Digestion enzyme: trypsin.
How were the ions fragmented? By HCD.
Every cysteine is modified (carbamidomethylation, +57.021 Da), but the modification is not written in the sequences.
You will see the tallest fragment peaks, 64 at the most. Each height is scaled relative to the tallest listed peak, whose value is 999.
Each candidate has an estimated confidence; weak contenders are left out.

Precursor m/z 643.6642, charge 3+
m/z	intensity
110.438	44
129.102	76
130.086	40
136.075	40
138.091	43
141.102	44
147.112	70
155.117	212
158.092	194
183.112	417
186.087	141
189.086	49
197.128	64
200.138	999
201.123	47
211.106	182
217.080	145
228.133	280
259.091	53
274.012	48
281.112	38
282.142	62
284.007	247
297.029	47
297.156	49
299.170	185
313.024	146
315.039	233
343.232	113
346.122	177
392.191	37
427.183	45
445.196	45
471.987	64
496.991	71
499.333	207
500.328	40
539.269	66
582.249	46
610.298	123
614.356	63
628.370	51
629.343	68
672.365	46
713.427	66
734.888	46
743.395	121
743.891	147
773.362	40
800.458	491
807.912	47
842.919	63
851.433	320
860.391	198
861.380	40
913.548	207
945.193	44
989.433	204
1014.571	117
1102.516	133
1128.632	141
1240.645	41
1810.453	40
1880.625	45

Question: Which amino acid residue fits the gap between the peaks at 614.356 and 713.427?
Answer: The match is valine (V): gap 99.071, residue mass 99.068.

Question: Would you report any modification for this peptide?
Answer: No modifications to list.

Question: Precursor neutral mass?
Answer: 1927.971 Da, from (m/z − 1.00728) × 3.

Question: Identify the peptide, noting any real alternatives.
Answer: NLSEEVENTISVDRPVK [secure, 99%]

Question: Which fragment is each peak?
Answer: 200.14 (a2) | 800.46 (y7) | 183.11 (LS-H2O internal) | 851.43 (y15²⁺) | 228.13 (b2) | 913.55 (y8) | 499.33 (y4) | 299.17 (y5-NH3²⁺) | 211.11 (b2-NH3) | 346.12 (SEE internal) | 743.89 (y13²⁺+i) | 217.08 (SE internal) | 1128.63 (y10) | 743.40 (y13²⁺) | 343.23 (y3) | 129.10 (y1-H2O) | 147.11 (y1) | 629.34 (y11²⁺) | 713.43 (y6) | 197.13 (PV internal) | 614.36 (y5) | 842.92 (y15-NH3²⁺) | 259.09 (EE internal) | 189.09 (SE-CO internal) | 297.16 (b3-H2O) | 201.12 (LS internal) | 807.91 (y14²⁺) | 734.89 (y13-NH3²⁺) | 427.18 (b4-NH3) | 1240.65 (y11-NH3) | 130.09 (y1-NH3)

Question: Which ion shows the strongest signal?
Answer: The identity of the m/z 200.138 peak is a2: the first 2 residues (NL), charge 1+, minus CO.

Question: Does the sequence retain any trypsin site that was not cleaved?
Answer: None.